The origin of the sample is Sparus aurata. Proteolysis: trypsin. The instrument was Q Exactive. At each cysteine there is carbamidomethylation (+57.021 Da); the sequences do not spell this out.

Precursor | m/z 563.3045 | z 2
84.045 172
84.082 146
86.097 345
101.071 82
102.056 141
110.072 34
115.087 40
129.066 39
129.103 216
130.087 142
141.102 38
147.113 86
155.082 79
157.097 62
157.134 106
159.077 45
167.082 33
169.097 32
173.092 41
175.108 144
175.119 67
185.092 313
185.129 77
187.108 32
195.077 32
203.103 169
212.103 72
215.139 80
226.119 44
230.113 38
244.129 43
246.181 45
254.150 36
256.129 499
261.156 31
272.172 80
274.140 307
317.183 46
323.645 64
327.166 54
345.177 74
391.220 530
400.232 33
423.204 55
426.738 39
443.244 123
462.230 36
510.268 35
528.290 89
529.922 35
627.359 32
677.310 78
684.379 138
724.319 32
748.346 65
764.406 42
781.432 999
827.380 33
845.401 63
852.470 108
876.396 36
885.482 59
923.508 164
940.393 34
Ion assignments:
* 84.045 = imm(Q-NH3)
* 101.071 = imm(Q)
* 129.103 = internal-GV-CO
* 141.102 = internal-AP-CO
* 155.082 = internal-PG
* 157.097 = internal-GV
* 169.097 = internal-AP
* 173.092 = internal-TA
* 175.108 = a2
* 175.119 = y1
* 185.092 = b2-H2O
* 203.103 = b2
* 226.119 = internal-QP
* 244.129 = internal-TAA
* 254.150 = internal-PGV
* 256.129 = b3-H2O
* 272.172 = y2
* 274.140 = b3
* 317.183 = a4
* 327.166 = b4-H2O
* 345.177 = b4
* 391.220 = y7²⁺
* 400.232 = y3
* 426.738 = y8²⁺
* 510.268 = internal-PGVQQ
* 528.290 = y4
* 627.359 = y5
* 684.379 = y6
* 764.406 = y7-NH3
* 781.432 = y7
* 852.470 = y8
* 923.508 = y9
First choice: TTAAPGVQQPR
Estimated confidence: confident, 99%
Elemental formula: C47H80N16O16 | Matched intensity: 68% | Species: Sparus aurata | Order not shown by the fragments: none